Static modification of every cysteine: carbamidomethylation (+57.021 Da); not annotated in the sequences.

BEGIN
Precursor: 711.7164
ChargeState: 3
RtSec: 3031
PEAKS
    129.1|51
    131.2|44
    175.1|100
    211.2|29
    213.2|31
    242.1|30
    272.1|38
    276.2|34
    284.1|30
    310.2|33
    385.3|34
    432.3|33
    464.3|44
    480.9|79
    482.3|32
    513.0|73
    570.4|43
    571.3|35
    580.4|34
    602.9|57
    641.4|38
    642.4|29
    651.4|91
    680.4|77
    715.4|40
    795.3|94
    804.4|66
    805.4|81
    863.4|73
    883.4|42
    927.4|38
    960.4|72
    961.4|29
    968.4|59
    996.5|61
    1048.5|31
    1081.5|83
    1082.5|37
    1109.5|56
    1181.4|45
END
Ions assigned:
175.1: a(2)
513.0: y(9)^2
996.5: b(9)
1109.5: b(10)
464.3: y(8)^2
883.4: b(8)
715.4: y(6)
927.4: y(8)
Top candidate: MAQGERPLILPPDAPM(+15.99)RPK
Confidence: 90%
Calculated monoisotopic mass: 2132.1235 Da | Error: +1.8 ppm | Matched intensity: 22% | Order not shown by the fragments: M1-L8, P12-D13, A14-K19

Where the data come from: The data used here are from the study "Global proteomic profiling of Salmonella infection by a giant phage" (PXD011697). The sample derives from Salmonella phage SPN3US. Conditions of this sample: material: cells; medium: M9CA medium with glucose. Proteins were proteolysed with trypsin. The data come from Orbitrap Fusion Lumos. The fragment scans are low resolution (about ±0.5 m/z).